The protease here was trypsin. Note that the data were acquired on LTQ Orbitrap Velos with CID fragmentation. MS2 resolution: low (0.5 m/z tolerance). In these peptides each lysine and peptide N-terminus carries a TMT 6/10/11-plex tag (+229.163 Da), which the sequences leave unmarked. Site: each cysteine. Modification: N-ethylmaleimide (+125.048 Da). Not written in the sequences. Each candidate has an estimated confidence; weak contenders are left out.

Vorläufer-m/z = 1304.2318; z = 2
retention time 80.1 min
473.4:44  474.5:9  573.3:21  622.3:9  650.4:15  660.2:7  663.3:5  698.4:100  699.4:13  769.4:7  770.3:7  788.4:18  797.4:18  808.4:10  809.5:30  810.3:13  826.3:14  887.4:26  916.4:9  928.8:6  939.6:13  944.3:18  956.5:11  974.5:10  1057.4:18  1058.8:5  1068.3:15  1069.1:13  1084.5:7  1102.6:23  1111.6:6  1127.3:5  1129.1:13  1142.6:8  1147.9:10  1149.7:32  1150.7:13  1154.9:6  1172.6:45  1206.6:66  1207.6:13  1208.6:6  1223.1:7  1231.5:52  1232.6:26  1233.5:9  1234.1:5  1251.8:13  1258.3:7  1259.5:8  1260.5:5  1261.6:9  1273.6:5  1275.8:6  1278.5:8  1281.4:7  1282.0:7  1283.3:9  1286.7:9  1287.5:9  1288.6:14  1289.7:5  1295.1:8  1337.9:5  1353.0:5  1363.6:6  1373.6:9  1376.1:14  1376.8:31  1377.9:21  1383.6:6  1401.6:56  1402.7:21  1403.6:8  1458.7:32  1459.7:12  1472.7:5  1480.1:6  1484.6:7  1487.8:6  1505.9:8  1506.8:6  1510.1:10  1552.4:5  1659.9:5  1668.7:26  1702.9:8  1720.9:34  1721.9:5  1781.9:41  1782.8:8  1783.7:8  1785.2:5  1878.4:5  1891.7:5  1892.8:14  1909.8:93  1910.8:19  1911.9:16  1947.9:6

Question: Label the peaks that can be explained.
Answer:
mz,ion
473.4,y_2
698.4,y_4
826.3,y_5
939.6,y_6
1149.7,y_8
1206.6,y_9
1376.8,y_11
1505.9,y_12
1720.9,y_14
1947.9,y_16
573.3,b_3
660.2,b_4
788.4,b_5
887.4,b_6
974.5,b_7
1102.6,b_8
1231.5,b_9
1288.6,b_10
1401.6,b_11
1458.7,b_12
1668.7,b_14
1781.9,b_15
1909.8,b_16
809.5,y_5-NH3
1487.8,y_12-H2O
1702.9,y_14-H2O
956.5,b_7-H2O
1084.5,b_8-H2O
1383.6,b_11-H2O
1892.8,b_16-NH3
1373.6,a_11
808.4,y_5-H2O or y_13-H2O^2
1295.1,prec-H2O^2
474.5,y_2 isotope
699.4,y_4 isotope
810.3,y_5-NH3 isotope
1150.7,y_8 isotope
1207.6,y_9 isotope
1232.6,b_9 isotope
1289.7,b_10 isotope
1377.9,y_11 isotope
1402.7,b_11 isotope
1459.7,b_12 isotope
1506.8,y_12 isotope
1721.9,y_14 isotope
1782.8,b_15 isotope
1910.8,b_16 isotope

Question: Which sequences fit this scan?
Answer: DLDSQVSQEGLGPLLQPQPK (prob. 99%)